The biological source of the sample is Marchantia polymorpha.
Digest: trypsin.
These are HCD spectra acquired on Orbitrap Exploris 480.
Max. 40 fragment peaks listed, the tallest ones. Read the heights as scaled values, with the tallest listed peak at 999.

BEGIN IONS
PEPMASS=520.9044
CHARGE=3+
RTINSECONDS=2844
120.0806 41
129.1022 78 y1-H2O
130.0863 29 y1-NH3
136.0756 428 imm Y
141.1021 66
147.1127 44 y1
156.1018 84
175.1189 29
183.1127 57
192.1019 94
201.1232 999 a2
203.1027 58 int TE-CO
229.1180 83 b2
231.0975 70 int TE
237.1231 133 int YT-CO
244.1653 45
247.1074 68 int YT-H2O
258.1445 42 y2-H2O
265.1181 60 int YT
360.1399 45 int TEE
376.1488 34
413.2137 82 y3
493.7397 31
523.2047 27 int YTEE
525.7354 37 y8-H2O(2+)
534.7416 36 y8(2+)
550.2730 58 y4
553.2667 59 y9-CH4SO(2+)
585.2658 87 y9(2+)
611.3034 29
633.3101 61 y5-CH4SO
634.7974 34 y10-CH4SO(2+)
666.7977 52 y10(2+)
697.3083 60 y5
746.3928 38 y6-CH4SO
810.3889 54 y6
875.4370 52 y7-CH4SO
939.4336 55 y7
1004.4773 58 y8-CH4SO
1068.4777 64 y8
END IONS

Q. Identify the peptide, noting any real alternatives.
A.
  DIYTEEIM[+15.9949]HHEK	99%

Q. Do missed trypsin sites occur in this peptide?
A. Missed cleavages: none.